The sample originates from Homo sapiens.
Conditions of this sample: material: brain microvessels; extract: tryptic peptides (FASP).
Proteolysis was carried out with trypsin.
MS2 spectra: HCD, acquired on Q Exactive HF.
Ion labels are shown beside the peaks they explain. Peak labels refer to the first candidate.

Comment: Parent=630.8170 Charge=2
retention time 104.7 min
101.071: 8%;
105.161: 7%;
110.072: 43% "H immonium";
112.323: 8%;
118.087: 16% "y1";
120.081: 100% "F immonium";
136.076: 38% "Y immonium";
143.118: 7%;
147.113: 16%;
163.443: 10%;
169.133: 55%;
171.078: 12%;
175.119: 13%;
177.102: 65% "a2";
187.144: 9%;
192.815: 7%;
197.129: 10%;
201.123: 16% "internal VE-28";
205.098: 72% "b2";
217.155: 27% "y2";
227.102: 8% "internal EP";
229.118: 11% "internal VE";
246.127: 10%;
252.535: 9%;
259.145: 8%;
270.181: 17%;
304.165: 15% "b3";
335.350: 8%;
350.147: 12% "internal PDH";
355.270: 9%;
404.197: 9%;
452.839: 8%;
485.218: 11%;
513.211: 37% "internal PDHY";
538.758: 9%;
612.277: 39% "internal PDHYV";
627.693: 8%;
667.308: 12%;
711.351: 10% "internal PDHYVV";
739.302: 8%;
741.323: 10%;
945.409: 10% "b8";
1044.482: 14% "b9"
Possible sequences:
- GFVEPDHYVVV	very high
Chemical formula: C60H85N13O17
Calculated monoisotopic mass: 1259.6186 Da
Error: +0.6 ppm
Intensity explained: 64%
Cleavages seen: 5 of 10
Peptide ends: one end was not made by the enzyme